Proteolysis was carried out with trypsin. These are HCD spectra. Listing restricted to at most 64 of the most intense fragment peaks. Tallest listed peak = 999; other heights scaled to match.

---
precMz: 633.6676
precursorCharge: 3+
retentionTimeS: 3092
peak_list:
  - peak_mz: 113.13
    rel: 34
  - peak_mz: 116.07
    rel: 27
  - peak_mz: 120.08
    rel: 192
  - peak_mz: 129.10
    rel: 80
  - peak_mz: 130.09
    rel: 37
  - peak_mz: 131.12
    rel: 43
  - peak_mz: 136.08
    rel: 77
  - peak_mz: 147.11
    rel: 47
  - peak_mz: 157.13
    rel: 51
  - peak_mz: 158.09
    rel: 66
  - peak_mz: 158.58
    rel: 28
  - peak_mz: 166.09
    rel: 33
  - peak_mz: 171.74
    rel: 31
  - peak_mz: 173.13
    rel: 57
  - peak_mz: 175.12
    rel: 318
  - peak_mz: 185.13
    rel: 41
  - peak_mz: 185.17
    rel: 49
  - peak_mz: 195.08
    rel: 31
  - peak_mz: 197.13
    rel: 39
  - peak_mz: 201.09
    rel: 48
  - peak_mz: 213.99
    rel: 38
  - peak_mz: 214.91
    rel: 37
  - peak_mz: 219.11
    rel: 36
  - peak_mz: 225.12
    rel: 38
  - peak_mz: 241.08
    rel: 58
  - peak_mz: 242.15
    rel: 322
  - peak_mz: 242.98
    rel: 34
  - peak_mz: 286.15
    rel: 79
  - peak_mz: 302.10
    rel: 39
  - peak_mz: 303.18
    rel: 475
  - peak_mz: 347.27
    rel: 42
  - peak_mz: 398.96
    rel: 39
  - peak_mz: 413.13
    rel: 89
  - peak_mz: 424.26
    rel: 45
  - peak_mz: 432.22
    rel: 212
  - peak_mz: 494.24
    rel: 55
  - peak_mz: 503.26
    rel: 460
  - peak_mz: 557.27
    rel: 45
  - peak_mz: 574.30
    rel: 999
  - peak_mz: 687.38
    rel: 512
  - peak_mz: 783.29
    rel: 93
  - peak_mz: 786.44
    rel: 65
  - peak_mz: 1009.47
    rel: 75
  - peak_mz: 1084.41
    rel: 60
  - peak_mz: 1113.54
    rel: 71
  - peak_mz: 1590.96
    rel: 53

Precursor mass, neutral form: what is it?
1897.981 Da, found by subtracting 1.00728 from the m/z and multiplying the difference by 3.

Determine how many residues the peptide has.
It contains 17 residues.

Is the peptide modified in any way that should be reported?
Nope.

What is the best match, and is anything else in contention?
LQLQSIEEGDVLAAEQR
ID confidence: 99%

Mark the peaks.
{"LA-CO internal": 157.13, "y1-NH3": 158.09, "y1": 175.12, "LA internal": 185.13, "AE internal": 201.09, "b2-NH3": 225.12, "b2": 242.15, "y2-NH3": 286.15, "y2": 303.18, "y3": 432.22, "y4": 503.26, "y5-NH3": 557.27, "y5": 574.30, "y6": 687.38, "y7": 786.44, "b10": 1113.54}